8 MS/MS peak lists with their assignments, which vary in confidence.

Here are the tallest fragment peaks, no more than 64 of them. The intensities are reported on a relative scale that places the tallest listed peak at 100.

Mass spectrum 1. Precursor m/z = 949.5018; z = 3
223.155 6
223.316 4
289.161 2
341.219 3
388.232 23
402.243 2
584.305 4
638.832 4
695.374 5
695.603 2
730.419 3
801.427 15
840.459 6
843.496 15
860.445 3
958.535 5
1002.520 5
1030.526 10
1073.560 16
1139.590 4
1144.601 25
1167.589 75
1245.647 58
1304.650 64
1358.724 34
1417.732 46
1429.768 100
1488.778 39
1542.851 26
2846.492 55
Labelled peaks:
* 289.161 = y2 +NR
* 388.232 = y3 +V
* 730.419 = y6 +VKD
* 843.496 = y7 +I
* 958.535 = y8 +D
* 1073.560 = y9 +D
* 1144.601 = y10 +A
* 1245.647 = y11 +T
* 1358.724 = y12 +I
* 1429.768 = y13 +A
* 1542.851 = y14 +I
* 840.459 = y15++ +H
* 1030.526 = b9
* 1167.589 = b10 +H
* 584.305 = b10++
* 1304.650 = b11 +H
* 1417.732 = b12 +I
* 1488.778 = b13 +A
* 801.427 = b14++ +I
* 1002.520 = b18++
* 1139.590 = a10
* 2846.492 = prec
Interpretation: FLQERGEGIHHIAITADDIVKDVNR
Reliability: 99%
Modified residues: none
Chemical formula: C124H200N38O39
Theoretical neutral mass: 2845.4835 Da
Protein: Methylmalonyl-CoA epimerase (NVIE_028610, A0A060HPR9)
Taxon: Nitrososphaera viennensis

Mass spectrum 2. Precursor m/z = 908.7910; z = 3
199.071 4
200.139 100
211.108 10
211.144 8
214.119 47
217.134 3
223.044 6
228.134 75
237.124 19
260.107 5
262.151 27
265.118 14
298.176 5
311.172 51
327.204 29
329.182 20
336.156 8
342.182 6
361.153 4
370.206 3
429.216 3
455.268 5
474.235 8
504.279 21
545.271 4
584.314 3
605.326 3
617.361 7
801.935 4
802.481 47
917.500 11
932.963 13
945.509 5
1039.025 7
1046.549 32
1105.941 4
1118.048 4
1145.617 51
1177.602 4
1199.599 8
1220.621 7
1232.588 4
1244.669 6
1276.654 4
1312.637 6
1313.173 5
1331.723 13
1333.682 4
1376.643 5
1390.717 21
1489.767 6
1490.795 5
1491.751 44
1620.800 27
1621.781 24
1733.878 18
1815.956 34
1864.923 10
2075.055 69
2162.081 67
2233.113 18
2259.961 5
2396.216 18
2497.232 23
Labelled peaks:
* 262.151 = y2 +SR
* 504.279 = y4 +LE
* 617.361 = y5 +I
* 802.481 = y7 +GK
* 917.500 = y8 +D
* 1046.549 = y9 +E
* 1145.617 = y10 +V
* 1331.723 = y12 +SV
* 1491.751 = y13 +C(cam)
* 1620.800 = y14 +E
* 1733.878 = y15 +L
* 1864.923 = y16 +M
* 932.963 = y16++
* 2075.055 = y18 +PI
* 2162.081 = y19 +S
* 2233.113 = y20 +A
* 2497.232 = y22 +TY
* 228.134 = b2 +NL
* 329.182 = b3 +T
* 211.108 = b2-NH3
* 311.172 = b3-H2O
* 474.235 = b4-H2O
* 545.271 = b5-H2O
* 200.139 = a2
* 211.144 = internal PI
* 237.124 = internal TY-CO
* 265.118 = internal TY
* 298.176 = internal SPI
* 336.156 = internal TYA
* 342.182 = internal PIM
* 429.216 = internal SPIM
* 455.268 = internal PIML
* 584.314 = internal PIMLE
Interpretation: NLTYASPIMLEC(cam)SVVEDGKILESR
Reliability: 99%
Modified residues: carbamidomethylation on C12
Chemical formula: C117H194N30O40S2
Theoretical neutral mass: 2723.3510 Da
Protein: DNA-directed RNA polymerase subunit beta (rpoB, A0A060HG39)
Taxon: Nitrososphaera viennensis

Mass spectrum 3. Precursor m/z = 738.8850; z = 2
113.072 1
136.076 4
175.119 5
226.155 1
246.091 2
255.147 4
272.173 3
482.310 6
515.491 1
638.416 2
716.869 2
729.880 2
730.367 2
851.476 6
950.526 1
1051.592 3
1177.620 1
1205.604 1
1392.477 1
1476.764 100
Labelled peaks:
* 175.119 = y1 +R
* 272.173 = y2 +P
* 482.310 = y4 +PI
* 638.416 = y5 +R
* 246.091 = b3 +GMG
* 1205.604 = b11
* 255.147 = y2-NH3
* 851.476 = y7-NH3
* 1051.592 = y9-NH3
* 729.880 = prec-H2O++
* 730.367 = prec-NH3++
* 1476.764 = prec
* 136.076 = imm. Y
Interpretation: GMGYTVTERPIPR
Reliability: 90%
Modified residues: none
Chemical formula: C64H105N19O19S
Theoretical neutral mass: 1475.7555 Da
Protein: Branched-chain-amino-acid aminotransferase (ilvE1, A0A060HE93)
Taxon: Nitrososphaera viennensis

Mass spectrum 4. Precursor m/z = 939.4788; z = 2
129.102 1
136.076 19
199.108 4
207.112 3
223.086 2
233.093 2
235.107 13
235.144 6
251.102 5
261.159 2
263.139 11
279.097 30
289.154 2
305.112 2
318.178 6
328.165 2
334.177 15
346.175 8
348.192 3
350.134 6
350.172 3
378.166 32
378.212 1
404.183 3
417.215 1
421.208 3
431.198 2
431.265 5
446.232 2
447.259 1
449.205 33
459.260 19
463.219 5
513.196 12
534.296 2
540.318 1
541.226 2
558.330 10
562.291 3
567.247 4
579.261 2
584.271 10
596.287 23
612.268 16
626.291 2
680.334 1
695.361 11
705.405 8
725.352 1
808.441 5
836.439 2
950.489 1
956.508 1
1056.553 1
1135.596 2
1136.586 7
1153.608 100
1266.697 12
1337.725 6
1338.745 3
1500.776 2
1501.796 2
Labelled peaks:
* 318.178 = y3 +NGK
* 596.287 = y5 +FM
* 695.361 = y6 +V
* 808.441 = y7 +I
* 1056.553 = y9 +TF
* 1153.608 = y10 +P
* 1266.697 = y11 +I
* 1337.725 = y12 +A
* 1500.776 = y13 +Y
* 279.097 = b2 +YD
* 378.166 = b3 +V
* 541.226 = b4 +Y
* 612.268 = b5 +A
* 725.352 = b6 +I
* 129.102 = y1-H2O
* 579.261 = y5-NH3
* 1135.596 = y10-H2O
* 1136.586 = y10-NH3
* 251.102 = a2
* 350.172 = a3
* 584.271 = a5
* 199.108 = internal PT
* 207.112 = internal YA-CO
* 235.107 = internal YA
* 235.144 = internal VY-CO
* 261.159 = internal FI
* 263.139 = internal VY
* 328.165 = internal PTF-H2O
* 334.177 = internal VYA
* 346.175 = internal PTF
* 348.192 = internal YAI
* 447.259 = internal VYAI
* 449.205 = internal DVYA
* 459.260 = internal IPTF
* 558.330 = internal PTFIV
* 136.076 = imm. Y
Interpretation: YDVYAIPTFIVFMNGK
Reliability: 99%
Modified residues: none
Chemical formula: C91H132N18O23S
Theoretical neutral mass: 1876.9433 Da
Protein: Putative thioredoxin (trxA1, A0A060HL08)
Taxon: Nitrososphaera viennensis

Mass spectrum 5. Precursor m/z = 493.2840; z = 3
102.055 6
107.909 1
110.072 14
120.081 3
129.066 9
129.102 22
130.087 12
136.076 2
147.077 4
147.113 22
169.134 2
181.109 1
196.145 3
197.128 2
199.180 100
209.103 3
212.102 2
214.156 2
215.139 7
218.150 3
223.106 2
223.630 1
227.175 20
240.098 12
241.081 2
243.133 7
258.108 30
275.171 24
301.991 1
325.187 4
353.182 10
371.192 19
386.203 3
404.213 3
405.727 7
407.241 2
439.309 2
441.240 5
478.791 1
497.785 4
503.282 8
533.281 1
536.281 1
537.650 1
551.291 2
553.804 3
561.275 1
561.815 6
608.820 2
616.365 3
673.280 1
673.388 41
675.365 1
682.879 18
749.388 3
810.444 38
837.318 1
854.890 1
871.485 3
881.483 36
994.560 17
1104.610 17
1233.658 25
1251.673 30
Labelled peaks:
* 147.113 = y1 +K
* 218.150 = y2 +A
* 275.171 = y3 +G
* 404.213 = y4 +E
* 503.282 = y5 +V
* 616.365 = y6 +L
* 673.388 = y7 +G
* 810.444 = y8 +H
* 405.727 = y8++
* 881.483 = y9 +A
* 441.240 = y9++
* 994.560 = y10 +I
* 497.785 = y10++
* 561.815 = y11++ +Q
* 1251.673 = y12 +E
* 682.879 = y13++ +L
* 227.175 = b2 +LL
* 129.102 = y1-H2O
* 130.087 = y1-NH3
* 386.203 = y4-H2O
* 1104.610 = y11-H2O
* 1233.658 = y12-H2O
* 199.180 = a2
* 129.066 = internal GA
* 181.109 = internal AH-CO
* 209.103 = internal AH
* 215.139 = internal LE-CO
* 240.098 = internal EQ-H2O
* 243.133 = internal LE
* 258.108 = internal EQ
* 353.182 = internal LEQ-H2O
* 371.192 = internal LEQ
* 407.241 = internal HGLV
* 102.055 = imm. E
* 110.072 = imm. H
Interpretation: LLEQIAHGLVEGAK
Reliability: 99%
Modified residues: none
Chemical formula: C66H112N18O20
Theoretical neutral mass: 1476.8300 Da
Protein: Phosphoribosylformylglycinamidine cyclo-ligase (purM, A0A060HQ82)
Taxon: Nitrososphaera viennensis

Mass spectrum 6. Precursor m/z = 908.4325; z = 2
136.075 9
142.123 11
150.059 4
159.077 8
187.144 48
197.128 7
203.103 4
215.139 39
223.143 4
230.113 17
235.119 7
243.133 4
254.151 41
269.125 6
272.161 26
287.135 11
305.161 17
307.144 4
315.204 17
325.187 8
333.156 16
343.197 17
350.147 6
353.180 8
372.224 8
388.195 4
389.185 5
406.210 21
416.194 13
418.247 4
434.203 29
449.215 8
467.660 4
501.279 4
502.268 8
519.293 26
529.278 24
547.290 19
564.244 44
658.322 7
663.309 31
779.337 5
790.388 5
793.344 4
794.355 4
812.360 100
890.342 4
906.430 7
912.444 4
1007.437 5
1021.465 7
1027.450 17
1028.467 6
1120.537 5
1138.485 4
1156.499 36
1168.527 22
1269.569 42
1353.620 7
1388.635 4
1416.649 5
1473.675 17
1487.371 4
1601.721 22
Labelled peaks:
* 150.059 = y1 +M
* 812.360 = y7
* 1027.450 = y9 +SQ
* 1156.499 = y10 +E
* 1269.569 = y11 +I
* 1416.649 = y12 +F
* 1473.675 = y13 +G
* 1601.721 = y15 +GA
* 215.139 = b2 +IT
* 272.161 = b3 +G
* 343.197 = b4 +A
* 547.290 = b6 +GF
* 1353.620 = b13
* 794.355 = y7-H2O
* 1138.485 = y10-H2O
* 197.128 = b2-H2O
* 254.151 = b3-H2O
* 325.187 = b4-H2O
* 529.278 = b6-H2O
* 187.144 = a2
* 315.204 = a4
* 519.293 = a6
* 159.077 = internal TG
* 230.113 = internal TGA
* 235.119 = internal PH
* 243.133 = internal IE
* 287.135 = internal TGAG
* 333.156 = internal GAGF
* 350.147 = internal PHD
* 449.215 = internal PHDV
* 564.244 = internal PHDVD
* 663.309 = internal PHDVDV
Interpretation: ITGAGFIESQPHDVDVM
Reliability: 99%
Modified residues: none
Chemical formula: C79H122N20O27S
Theoretical neutral mass: 1814.8509 Da
Protein: Inosine-5'-monophosphate dehydrogenase (guaB, A0A060HU17)
Taxon: Nitrososphaera viennensis

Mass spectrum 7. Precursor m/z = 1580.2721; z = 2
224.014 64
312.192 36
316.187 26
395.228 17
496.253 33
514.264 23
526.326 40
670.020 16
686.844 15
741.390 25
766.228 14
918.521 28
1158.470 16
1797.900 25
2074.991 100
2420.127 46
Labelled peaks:
* 316.187 = y3 +TPV
* 526.326 = y5 +PL
* 918.521 = y8 +KYT
* 2074.991 = y18
* 514.264 = b7
* 741.390 = b9 +QV
* 496.253 = b7-H2O
* 312.192 = internal TPL
Interpretation: GAAGSAVQVMNVMFGYEETEGLKYTPLTPV
Reliability: 60%
Alternatives: something unlisted - 40%

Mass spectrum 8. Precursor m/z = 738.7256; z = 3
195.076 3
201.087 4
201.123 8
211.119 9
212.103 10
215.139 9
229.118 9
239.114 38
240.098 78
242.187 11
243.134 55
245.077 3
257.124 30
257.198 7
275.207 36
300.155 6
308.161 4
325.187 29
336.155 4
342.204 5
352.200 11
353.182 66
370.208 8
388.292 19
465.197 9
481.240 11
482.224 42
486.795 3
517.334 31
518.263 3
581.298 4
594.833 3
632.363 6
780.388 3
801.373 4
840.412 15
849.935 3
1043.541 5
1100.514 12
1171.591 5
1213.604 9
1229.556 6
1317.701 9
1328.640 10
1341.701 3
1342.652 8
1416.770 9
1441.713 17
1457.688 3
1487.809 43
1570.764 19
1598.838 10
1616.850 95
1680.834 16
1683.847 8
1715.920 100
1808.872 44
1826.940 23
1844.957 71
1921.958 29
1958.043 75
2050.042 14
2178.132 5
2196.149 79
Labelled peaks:
* 275.207 = y2 +KK
* 388.292 = y3 +L
* 517.334 = y4 +E
* 632.363 = y5 +D
* 486.795 = y8++ +RAL
* 594.833 = y10++ +TD
* 1317.701 = y11 +E
* 1416.770 = y12 +V
* 1487.809 = y13 +A
* 1616.850 = y14 +E
* 1715.920 = y15 +V
* 1844.957 = y16 +E
* 1958.043 = y17 +L
* 257.124 = b2 +QQ
* 370.208 = b3 +L
* 257.198 = y2-H2O
* 1598.838 = y14-H2O
* 1826.940 = y16-H2O
* 239.114 = b2-H2O
* 240.098 = b2-NH3
* 352.200 = b3-H2O
* 353.182 = b3-NH3
* 481.240 = b4-H2O
* 482.224 = b4-NH3
* 581.298 = b5-NH3
* 780.388 = b7-H2O
* 840.412 = b15-H2O++
* 1808.872 = b16-H2O
* 1921.958 = b17-H2O
* 2050.042 = b18-H2O
* 201.087 = internal EA
* 201.123 = internal EV-CO
* 215.139 = internal LE-CO
* 229.118 = internal EV
* 242.187 = internal LK
* 243.134 = internal LE
* 245.077 = internal DE
* 300.155 = internal VEA
* 342.204 = internal LEV
Interpretation: QQLEVEAVETDRALDELKK
Reliability: 99%
Modified residues: none
Chemical formula: C94H160N26O35
Theoretical neutral mass: 2213.1539 Da
Protein: Prefoldin subunit beta (pfdB, A0A060HM00)
Taxon: Nitrososphaera viennensis

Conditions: The sample was obtained from Nitrososphaera viennensis EN76. The protein sample was treated with trypsin for digestion. These spectra were measured on Q Exactive Plus. Multiply charged fragments may be listed at their singly charged m/z, since the data were charge-deconvoluted.